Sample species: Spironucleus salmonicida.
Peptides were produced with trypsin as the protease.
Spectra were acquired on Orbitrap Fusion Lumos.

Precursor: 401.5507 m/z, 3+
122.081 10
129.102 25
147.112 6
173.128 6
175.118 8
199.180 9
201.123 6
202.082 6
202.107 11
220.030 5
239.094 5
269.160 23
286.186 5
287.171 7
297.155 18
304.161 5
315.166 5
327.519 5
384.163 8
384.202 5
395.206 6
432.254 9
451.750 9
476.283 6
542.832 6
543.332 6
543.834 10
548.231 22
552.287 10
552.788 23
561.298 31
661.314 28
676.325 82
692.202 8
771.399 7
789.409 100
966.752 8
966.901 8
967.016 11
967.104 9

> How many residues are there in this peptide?
A total of 11 residues.

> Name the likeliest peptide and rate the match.
VGGSIIDEERK
Confidence: 0.99

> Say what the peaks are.
y1 +K	147.112
y3 +ER	432.254
y4 +E	561.298
y5 +D	676.325
y6 +I	789.409
y6 2+	395.206
y7 2+ +I	451.750
y10 2+ +GGS	552.287
y2-NH3	286.186
a2	129.102
internal SI-CO	173.128
internal SI	201.123
internal GGS	202.082
internal GGSI	315.166

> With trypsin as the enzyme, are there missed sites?
Missed sites: 1, after R10.

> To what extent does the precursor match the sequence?
The calculated m/z equals 401.5507; accordingly, the error equals 0.0 ppm.